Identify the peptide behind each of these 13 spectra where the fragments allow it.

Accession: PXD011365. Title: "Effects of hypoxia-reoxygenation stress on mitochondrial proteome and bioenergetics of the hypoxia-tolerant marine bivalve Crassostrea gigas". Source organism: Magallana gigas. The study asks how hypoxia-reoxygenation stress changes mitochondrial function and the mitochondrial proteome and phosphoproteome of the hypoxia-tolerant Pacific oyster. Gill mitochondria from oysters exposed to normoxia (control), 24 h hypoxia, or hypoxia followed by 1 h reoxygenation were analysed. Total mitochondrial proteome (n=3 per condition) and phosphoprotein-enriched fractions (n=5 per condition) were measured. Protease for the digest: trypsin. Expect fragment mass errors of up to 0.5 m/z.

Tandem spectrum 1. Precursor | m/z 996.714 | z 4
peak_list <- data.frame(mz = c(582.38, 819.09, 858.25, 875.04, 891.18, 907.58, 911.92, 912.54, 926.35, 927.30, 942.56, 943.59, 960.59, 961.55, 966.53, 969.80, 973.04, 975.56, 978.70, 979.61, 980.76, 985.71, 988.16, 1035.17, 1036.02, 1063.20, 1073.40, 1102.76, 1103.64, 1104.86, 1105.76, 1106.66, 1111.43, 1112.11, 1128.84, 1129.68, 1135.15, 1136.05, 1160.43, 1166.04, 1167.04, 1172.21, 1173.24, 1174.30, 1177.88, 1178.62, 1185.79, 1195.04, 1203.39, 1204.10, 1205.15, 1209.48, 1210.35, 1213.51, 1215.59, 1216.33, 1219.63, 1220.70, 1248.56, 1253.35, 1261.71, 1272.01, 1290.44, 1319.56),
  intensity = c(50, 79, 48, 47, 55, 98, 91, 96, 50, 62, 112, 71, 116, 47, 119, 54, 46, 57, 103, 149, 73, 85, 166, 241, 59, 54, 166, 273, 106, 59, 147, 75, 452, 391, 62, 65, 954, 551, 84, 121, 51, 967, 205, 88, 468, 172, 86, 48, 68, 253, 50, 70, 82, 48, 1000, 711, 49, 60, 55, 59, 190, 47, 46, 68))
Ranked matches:
1. LGGILQANDGNC(+57.02)HLDSN(+0.98)GMYTDSSNKDYPSLSQIAVK (prob. 0.70)
2. LGGILQANDGN(+0.98)C(+57.02)HLDSNGMYTDSSNKDYPSLSQIAVK (prob. 0.05)
3. LGGILQAN(+0.98)DGNC(+57.02)HLDSNGMYTDSSNKDYPSLSQIAVK (prob. 0.05)
4. LGGILQANDGNC(+57.02)HLDSNGMYTDSSN(+0.98)KDYPSLSQIAVK (prob. 0.05)
Fragment matches for the leading candidate: y9 = 942.56 | y10 = 1105.76 | y11 = 1220.70 | y20 2+ = 1102.76 | y21 2+ = 1160.43 | y28 3+ = 1035.17 | y29 3+ = 1073.40 | y30 3+ = 1111.43 | y31 3+ = 1135.15 | y32 3+ = 1177.88 | y33 3+ = 1215.59 | b6 = 582.38 | b12 = 1213.51 | b27 3+ = 960.59 | b33 3+ = 1185.79 | y9 iso1 = 943.59 | y10 iso1 = 1106.66

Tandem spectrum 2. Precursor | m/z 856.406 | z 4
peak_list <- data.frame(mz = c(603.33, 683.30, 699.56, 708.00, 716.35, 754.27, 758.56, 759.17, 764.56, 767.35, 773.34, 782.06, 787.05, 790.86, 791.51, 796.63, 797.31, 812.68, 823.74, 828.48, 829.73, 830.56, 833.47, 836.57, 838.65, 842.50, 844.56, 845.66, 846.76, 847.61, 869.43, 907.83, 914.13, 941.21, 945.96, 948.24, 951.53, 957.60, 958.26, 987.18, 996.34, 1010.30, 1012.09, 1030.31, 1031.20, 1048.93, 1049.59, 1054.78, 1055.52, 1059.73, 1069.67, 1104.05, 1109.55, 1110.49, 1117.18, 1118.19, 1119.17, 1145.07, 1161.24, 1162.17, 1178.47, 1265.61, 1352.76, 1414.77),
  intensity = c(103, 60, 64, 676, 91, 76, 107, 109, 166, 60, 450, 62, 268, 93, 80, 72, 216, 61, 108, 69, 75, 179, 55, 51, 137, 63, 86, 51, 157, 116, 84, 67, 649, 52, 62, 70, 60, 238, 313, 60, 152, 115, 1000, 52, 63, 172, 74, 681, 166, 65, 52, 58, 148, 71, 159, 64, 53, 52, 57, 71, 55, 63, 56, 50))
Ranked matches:
1. LFQYMYSTAPRPQYTGHDSPLVGYMDIDR via the M+1 peak (prob. 0.98)
Fragment matches: y7 = 869.43 | y10 = 1178.47 | y11 = 1265.61 | y15 2+ = 838.65 | y20 3+ = 773.34 | y22 3+ = 830.56 | y24 3+ = 914.13 | y25 3+ = 957.60 | y26 3+ = 1012.09 | y27 3+ = 1054.78 | b5 = 683.30

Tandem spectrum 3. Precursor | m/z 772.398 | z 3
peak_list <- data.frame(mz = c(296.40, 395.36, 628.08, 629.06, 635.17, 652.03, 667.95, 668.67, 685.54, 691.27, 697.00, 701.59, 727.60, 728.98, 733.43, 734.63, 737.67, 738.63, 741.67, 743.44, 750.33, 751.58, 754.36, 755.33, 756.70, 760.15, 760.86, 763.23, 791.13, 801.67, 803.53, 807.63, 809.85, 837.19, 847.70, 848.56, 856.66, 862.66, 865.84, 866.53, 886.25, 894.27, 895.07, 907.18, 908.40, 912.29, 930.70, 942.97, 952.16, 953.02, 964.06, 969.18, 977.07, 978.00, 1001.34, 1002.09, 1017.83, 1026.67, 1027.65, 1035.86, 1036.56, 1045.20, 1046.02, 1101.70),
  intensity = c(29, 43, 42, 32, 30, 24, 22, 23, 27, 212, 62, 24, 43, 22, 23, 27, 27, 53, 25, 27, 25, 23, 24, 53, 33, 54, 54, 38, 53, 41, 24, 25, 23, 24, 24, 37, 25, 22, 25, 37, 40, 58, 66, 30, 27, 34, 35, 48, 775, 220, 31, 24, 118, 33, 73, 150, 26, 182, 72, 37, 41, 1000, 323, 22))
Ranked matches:
1. LLSVN(+0.98)GESLVGADHYDAVDVLK (prob. 0.25)
2. none of these (prob. 0.75)
Fragment matches: y18 2+ = 952.16 | y20 2+ = 1045.20 | y21 2+ = 1101.70 | y20-H2O 3+ = 691.27

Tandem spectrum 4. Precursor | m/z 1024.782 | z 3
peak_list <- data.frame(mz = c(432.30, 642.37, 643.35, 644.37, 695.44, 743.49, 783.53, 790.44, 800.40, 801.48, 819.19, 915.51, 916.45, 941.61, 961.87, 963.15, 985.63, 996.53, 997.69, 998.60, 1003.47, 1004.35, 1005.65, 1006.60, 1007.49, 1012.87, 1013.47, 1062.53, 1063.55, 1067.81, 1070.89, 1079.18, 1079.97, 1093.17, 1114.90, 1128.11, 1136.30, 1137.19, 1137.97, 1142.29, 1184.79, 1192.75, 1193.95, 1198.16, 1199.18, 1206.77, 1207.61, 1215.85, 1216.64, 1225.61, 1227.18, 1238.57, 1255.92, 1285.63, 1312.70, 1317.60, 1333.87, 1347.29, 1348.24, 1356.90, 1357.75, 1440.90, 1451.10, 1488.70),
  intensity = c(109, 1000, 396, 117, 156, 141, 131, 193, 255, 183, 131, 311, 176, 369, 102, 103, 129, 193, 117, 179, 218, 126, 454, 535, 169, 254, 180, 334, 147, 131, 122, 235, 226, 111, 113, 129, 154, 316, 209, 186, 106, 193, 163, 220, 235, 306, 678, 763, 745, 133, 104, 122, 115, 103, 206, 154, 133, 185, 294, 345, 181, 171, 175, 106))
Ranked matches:
1. GFTHYPEDDPMVVFMN(+0.98)EFDGTPLAGER (prob. 0.70)
2. none of these (prob. 0.30)
Fragment matches: y4 = 432.30 | y6 = 642.37 | y7 = 743.49 | y8 = 800.40 | y9 = 915.51 | y10 = 1062.53 | b12 2+ = 695.44 | b13 = 1488.70 | b16 2+ = 941.61 | b19 2+ = 1137.19 | b21 2+ = 1215.85 | b24 2+ = 1356.90 | b19-H2O 2+ = 1128.11 | y6 iso1 = 643.35 | y9 iso1 = 916.45

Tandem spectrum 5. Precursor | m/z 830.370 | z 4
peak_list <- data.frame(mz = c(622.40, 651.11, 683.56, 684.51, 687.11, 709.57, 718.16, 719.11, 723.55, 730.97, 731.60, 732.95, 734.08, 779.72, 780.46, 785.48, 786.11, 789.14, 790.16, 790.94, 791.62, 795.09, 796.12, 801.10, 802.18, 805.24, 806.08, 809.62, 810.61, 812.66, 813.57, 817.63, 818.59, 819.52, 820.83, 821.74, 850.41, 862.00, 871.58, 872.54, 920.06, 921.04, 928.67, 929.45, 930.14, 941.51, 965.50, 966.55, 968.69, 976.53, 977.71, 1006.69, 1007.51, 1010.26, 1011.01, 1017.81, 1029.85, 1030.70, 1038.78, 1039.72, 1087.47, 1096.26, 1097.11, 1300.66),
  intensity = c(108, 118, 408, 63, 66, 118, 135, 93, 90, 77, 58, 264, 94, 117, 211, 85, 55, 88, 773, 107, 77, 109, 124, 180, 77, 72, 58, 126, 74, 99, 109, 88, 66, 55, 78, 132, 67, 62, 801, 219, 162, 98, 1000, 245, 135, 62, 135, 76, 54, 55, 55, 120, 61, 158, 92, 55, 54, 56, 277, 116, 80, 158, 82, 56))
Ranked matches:
1. YSQKDDLDYN(+0.98)GYNYNVPLQMYDNNSKR (prob. 0.50)
2. YSQKDDLDYNGYN(+0.98)YNVPLQMYDNNSKR (prob. 0.15)
3. YSQKDDLDYNGYNYN(+0.98)VPLQMYDNNSKR (prob. 0.05)
4. YSQKDDLDYNGYNYNVPLQMYDN(+0.98)NSKR (prob. 0.05)
5. none of these (prob. 0.25)
Fragment matches for the leading candidate: y11 2+ = 683.56 | y13 2+ = 790.16 | y14 2+ = 871.58 | y15 2+ = 928.67 | y16 2+ = 1010.26 | y17 2+ = 1038.78 | y18 2+ = 1096.26 | y19 3+ = 785.48 | b7 = 850.41 | b8 = 965.50 | b11 = 1300.66 | b11 2+ = 651.11 | b13-H2O 2+ = 780.46 | b5 or b10 2+ = 622.40 | b8 iso1 = 966.55

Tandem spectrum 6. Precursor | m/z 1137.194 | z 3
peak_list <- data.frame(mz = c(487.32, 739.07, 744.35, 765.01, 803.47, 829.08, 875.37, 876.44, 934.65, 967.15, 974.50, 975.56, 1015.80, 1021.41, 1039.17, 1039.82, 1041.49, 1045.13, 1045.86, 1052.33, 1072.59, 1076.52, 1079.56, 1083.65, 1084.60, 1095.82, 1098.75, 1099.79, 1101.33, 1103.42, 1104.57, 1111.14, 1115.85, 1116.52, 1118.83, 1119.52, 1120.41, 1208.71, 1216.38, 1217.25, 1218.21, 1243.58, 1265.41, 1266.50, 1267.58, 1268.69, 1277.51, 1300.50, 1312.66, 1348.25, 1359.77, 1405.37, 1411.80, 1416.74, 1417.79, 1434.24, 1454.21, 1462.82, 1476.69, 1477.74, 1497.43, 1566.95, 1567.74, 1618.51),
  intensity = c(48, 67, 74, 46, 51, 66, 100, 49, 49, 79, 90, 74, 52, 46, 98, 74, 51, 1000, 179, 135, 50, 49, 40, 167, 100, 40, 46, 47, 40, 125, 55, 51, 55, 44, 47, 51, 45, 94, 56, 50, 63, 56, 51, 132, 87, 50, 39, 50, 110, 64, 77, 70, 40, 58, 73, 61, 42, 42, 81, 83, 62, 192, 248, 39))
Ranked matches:
1. LYPSDDSTVHQPGEYDQPLYEVMQEALQR via the M+1 peak (prob. 0.90)
Fragment matches: y4 = 487.32 | y6 = 744.35 | y7 = 875.37 | y8 = 974.50 | y9 = 1103.42 | y10 = 1266.50 | y12 = 1476.69 | y18 2+ = 1083.65 | y23 2+ = 1359.77 | y27 2+ = 1566.95 | y27 3+ = 1045.13 | b11 = 1243.58 | b21 2+ = 1218.21 | y7 iso1 = 876.44 | y9 iso1 = 1104.57 | y12 iso1 = 1477.74

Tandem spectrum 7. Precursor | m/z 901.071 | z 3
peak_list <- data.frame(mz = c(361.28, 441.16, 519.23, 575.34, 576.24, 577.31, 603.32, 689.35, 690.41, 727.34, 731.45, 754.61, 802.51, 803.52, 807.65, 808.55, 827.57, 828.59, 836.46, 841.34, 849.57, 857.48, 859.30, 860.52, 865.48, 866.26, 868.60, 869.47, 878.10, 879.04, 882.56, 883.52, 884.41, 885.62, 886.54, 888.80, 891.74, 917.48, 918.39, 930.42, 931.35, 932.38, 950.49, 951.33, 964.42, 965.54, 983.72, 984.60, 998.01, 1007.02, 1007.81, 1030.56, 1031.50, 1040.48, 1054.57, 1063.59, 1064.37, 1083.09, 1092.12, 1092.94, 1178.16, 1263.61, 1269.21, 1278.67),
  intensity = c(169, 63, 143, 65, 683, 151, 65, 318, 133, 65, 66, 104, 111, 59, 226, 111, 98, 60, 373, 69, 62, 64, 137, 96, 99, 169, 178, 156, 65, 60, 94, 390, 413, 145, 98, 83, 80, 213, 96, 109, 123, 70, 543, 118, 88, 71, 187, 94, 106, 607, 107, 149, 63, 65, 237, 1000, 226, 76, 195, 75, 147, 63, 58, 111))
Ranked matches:
1. TC(+57.02)TGEDAEKEEEEYLDILGN(+0.98)GSLK (prob. 0.80)
2. none of these (prob. 0.20)
Fragment matches: y5 = 519.23 | y6 = 576.24 | y7 = 689.35 | y8 = 802.51 | y9 = 917.48 | y10 = 1030.56 | b14 2+ = 836.46 | b16 2+ = 950.49 | b17 2+ = 1007.02 | b18 2+ = 1063.59 | b19 2+ = 1092.12 | b21 2+ = 1178.16 | b17-H2O 2+ = 998.01 | b18-H2O 2+ = 1054.57 | b19-H2O 2+ = 1083.09 | b23-H2O 2+ = 1269.21 | a9 = 964.42 | y6 iso1 = 577.31 | y8 iso1 = 803.52 | y9 iso1 = 918.39 | y10 iso1 = 1031.50

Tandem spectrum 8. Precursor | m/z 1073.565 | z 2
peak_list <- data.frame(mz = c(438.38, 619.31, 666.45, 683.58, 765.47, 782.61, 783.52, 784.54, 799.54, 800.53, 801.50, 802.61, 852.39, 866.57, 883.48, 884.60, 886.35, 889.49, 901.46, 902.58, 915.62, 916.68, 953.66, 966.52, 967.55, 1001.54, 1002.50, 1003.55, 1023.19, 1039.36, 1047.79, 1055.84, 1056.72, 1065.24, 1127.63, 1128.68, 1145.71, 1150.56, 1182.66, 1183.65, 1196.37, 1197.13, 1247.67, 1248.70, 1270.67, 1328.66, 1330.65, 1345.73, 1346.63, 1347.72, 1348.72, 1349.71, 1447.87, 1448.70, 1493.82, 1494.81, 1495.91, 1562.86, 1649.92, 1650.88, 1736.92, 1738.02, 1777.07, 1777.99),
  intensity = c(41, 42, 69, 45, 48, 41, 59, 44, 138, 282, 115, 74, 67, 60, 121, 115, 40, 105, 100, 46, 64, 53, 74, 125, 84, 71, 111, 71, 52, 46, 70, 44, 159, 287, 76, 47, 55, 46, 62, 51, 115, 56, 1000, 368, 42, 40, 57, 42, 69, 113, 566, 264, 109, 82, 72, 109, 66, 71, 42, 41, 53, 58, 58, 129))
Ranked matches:
1. QLQPSVFTTAASDPSVVIER via the M+1 peak (prob. 0.85)
2. none of these (prob. 0.15)
Fragment matches: y7 = 799.54 | y9 = 1001.54 | y13 = 1345.73 | b7 = 800.53 | b8 = 901.46 | b9 = 1002.50 | b13 = 1346.63 | b7-NH3 = 783.52 | b8-H2O = 883.48 | b10-NH3 = 1056.72 | b11-NH3 = 1127.63 | b7 iso1 = 801.50 | b8 iso1 = 902.58 | b9 iso1 = 1003.55 | b11-NH3 iso1 = 1128.68

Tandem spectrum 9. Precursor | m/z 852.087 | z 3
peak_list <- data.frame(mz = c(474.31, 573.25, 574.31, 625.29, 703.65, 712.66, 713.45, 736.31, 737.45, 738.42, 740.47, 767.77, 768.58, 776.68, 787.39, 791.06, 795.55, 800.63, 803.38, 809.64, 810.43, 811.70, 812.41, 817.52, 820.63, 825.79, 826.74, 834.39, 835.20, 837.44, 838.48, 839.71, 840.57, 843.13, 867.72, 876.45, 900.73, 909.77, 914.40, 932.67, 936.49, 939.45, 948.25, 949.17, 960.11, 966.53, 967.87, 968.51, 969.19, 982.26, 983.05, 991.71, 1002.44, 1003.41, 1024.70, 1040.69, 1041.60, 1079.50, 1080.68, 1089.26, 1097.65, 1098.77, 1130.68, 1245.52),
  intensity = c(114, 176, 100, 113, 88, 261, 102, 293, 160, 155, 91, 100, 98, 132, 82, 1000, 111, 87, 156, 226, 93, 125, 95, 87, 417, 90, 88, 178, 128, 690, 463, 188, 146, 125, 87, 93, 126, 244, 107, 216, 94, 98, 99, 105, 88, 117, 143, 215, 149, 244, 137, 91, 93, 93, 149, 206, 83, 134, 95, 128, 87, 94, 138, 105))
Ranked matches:
1. DTC(+57.02)EIAIQAQPDKFVTYVNGQR via the M+1 peak (prob. 0.98)
Fragment matches: y4 = 474.31 | y5 = 573.25 | y6 = 736.31 | y7 = 837.44 | y8 = 936.49 | y12 2+ = 712.66 | y13 2+ = 776.68 | y16 2+ = 932.67 | y18 2+ = 1024.70 | b7 = 803.38 | b9 = 1002.44 | b14 2+ = 809.64 | b16 2+ = 909.77 | b18 2+ = 1040.69 | b19 2+ = 1097.65 | b8-NH3 = 914.40 | y6 iso1 = 737.45 | y7 iso1 = 838.48

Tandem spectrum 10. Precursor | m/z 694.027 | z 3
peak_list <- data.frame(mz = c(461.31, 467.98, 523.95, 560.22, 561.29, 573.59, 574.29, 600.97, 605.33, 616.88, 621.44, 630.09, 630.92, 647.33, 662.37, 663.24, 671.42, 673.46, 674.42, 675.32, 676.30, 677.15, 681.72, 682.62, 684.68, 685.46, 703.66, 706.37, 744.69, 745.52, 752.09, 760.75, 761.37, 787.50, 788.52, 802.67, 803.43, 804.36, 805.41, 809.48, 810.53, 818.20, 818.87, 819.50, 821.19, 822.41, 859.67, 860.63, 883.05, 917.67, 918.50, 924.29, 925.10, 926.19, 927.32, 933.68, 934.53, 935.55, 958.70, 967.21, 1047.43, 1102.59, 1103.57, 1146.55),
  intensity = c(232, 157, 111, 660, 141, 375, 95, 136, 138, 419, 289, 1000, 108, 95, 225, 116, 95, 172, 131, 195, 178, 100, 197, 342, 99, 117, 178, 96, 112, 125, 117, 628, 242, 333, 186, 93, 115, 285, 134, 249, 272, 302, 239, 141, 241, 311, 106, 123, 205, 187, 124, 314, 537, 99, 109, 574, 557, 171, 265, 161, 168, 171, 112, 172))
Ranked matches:
1. TLEDN(+0.98)TFPQVFNIVNTVK (prob. 0.95)
Fragment matches: y4 = 461.31 | y5 = 560.22 | y6 = 673.46 | y7 = 787.50 | y8 = 934.53 | y8 2+ = 467.98 | y11 2+ = 630.09 | y12 2+ = 703.66 | y16 2+ = 933.68 | b5 = 574.29 | b6 = 675.32 | b7 = 822.41 | b9 = 1047.43 | b10 = 1146.55 | b10 2+ = 573.59 | b13 2+ = 760.75 | b14 2+ = 810.53 | b7-H2O = 804.36 | b11 2+ or a6 = 647.33 | y5 iso1 = 561.29 | y7 iso1 = 788.52 | b7-H2O iso1 = 805.41 | y8 iso1 = 935.55

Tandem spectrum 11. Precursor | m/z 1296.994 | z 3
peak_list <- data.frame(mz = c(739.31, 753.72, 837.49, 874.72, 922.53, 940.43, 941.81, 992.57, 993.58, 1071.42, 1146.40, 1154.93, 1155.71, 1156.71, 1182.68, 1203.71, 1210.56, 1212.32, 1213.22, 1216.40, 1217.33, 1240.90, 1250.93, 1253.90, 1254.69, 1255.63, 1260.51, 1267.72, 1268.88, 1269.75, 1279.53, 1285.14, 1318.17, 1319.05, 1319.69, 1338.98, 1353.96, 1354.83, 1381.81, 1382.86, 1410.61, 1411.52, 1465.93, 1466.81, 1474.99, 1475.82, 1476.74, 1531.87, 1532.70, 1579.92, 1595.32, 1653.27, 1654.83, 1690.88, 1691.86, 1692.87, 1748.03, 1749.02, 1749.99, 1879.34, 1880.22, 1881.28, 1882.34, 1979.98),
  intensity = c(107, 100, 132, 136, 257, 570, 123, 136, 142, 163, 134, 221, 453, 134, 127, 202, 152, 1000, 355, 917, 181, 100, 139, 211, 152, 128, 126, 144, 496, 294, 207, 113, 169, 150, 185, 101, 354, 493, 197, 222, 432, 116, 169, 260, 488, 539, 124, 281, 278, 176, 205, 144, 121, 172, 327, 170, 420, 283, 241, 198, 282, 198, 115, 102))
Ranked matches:
1. ELPDEDKIELAVINPAYVMGPVIN(+0.98)GSMSTSSEVVKR (prob. 0.35)
2. none of these (prob. 0.65)
Fragment matches: y9 = 992.57 | y12 = 1267.72 | y13 = 1382.86 | y16 = 1691.86 | y18 = 1880.22 | y22 2+ = 1155.71 | y26 2+ = 1353.96 | y27 2+ = 1410.61 | y29 2+ = 1531.87 | y34 3+ = 1216.40 | b10 = 1182.68 | b13 = 1465.93 | b14 = 1579.92 | b16 = 1748.03 | b16 2+ = 874.72 | b8-H2O = 922.53 | b8 or y18 2+ = 940.43 | y11 or y34-H2O 3+ = 1210.56 | y16 iso1 = 1692.87 | y18 iso1 = 1881.28

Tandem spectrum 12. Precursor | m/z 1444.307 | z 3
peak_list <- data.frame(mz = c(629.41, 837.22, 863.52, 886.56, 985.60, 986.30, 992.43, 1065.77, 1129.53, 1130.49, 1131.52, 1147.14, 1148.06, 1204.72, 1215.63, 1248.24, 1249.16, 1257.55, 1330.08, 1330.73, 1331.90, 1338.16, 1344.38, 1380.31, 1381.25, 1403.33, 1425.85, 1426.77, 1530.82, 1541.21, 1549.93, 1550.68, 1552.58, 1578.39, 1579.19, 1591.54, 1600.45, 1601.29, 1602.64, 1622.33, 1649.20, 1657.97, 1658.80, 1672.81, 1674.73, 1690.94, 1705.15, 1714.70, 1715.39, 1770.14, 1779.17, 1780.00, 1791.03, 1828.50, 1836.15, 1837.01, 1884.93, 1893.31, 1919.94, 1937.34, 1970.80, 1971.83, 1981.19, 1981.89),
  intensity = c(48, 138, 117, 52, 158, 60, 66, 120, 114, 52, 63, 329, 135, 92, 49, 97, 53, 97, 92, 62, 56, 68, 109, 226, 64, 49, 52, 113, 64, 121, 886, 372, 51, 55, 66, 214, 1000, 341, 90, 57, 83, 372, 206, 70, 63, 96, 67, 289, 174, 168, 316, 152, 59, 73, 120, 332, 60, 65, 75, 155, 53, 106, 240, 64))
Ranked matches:
1. NWASSLDELDTPIETYSDYC(+57.02)PTVAAGTDKHEYTSYSSR via the M+1 peak (prob. 0.70)
2. N(+0.98)WASSLDELDTPIETYSDYC(+57.02)PTVAAGTDKHEYTSYSSR (prob. 0.25)
Fragment matches for the leading candidate: y7 = 863.52 | y8 = 992.43 | y9 = 1129.53 | y10 = 1257.55 | y10 2+ = 629.41 | y13 = 1530.82 | y18 2+ = 985.60 | y19 2+ = 1065.77 | y20 2+ = 1147.14 | y21 2+ = 1204.72 | y22 2+ = 1248.24 | y24 2+ = 1380.31 | y27 2+ = 1549.93 | y28 2+ = 1600.45 | y29 2+ = 1657.97 | y30 2+ = 1714.70 | y31 2+ = 1779.17 | y33 2+ = 1893.31 | y36 3+ = 1344.38 | b10 = 1131.52 | b11-NH3 = 1215.63 | b13-NH3 = 1425.85 | y15 2+ or b15 2+ = 837.22 | y29-H2O 2+ or y29-NH3 2+ = 1649.20 | y32 2+ or b16 = 1836.15 | y9 iso1 = 1130.49

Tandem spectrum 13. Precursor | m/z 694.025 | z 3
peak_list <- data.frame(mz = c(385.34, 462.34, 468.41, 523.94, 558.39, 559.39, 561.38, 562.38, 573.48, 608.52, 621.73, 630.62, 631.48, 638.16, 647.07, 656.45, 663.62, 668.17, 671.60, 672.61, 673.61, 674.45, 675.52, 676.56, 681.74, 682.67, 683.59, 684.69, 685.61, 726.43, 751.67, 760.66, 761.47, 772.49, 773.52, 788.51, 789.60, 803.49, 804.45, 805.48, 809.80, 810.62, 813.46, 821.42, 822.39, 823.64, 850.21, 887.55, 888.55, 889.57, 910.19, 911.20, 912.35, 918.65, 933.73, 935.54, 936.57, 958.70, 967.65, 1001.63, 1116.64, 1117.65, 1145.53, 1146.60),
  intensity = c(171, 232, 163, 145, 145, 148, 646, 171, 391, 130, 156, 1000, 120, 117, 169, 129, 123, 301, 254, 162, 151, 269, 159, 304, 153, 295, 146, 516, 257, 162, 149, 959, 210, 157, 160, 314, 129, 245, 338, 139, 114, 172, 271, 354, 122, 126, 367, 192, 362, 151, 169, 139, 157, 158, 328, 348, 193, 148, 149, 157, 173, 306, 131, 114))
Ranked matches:
1. TLEDNTFPQVFNIVN(+0.98)TVK (prob. 0.95)
Fragment matches: y4 = 462.34 | y5 = 561.38 | y6 = 674.45 | y7 = 788.51 | y8 = 935.54 | y8 2+ = 468.41 | y11 2+ = 630.62 | y16 2+ = 933.73 | b7 = 821.42 | b9 2+ = 523.94 | b10 = 1145.53 | b10 2+ = 573.48 | b11 2+ = 647.07 | b13 2+ = 760.66 | b17 2+ = 967.65 | y6-H2O = 656.45 | b17-H2O 2+ = 958.70 | y5 iso1 = 562.38 | y7 iso1 = 789.60 | b7 iso1 = 822.39 | y8 iso1 = 936.57 | b10 iso1 = 1146.60